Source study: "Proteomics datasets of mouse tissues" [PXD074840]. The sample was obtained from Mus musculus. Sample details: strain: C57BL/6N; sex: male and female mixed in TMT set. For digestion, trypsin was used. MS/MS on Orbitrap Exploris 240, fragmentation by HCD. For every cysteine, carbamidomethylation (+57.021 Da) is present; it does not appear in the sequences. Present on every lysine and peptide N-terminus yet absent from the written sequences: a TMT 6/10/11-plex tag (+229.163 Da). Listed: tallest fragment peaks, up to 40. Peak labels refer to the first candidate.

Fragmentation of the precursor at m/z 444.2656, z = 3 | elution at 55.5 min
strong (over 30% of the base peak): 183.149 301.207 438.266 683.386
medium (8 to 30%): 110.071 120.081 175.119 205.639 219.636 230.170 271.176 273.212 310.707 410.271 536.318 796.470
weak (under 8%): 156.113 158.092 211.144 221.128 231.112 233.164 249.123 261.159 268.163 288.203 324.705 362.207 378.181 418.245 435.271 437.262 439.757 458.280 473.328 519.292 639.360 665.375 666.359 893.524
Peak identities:
175.119 y1 +R
288.203 y2 +L
435.271 y3 +F
536.318 y4 +T
683.386 y5 +F
796.470 y6 +L
893.524 y7 +P
301.207 b1 +A
438.266 b2 +H
219.636 b2 2+
268.163 b3 2+ +P
324.705 b4 2+ +L
158.092 y1-NH3
271.176 y2-NH3
418.245 y3-NH3
519.292 y4-NH3
665.375 y5-H2O
666.359 y5-NH3
439.757 b6-H2O 2+
273.212 a1
410.271 a2
183.149 internal PL-CO
211.144 internal PL
221.128 internal FT-CO
231.112 internal FT-H2O
233.164 internal LF-CO
249.123 internal FT
261.159 internal LF
362.207 internal LFT
110.071 immonium H
120.081 immonium F
230.170 intact tag
First choice: AHPLFTFLR
Confidence: 0.99
Modifications: only the fixed ones
Chemical formula: C62[13C]4H100N15[15N]O13
Error: -0.8 ppm
Share of listed intensity explained: 88%
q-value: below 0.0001
Protein's organism: Mus musculus
Observed mass: 1329.775 Da
Residues the ladder does not order: none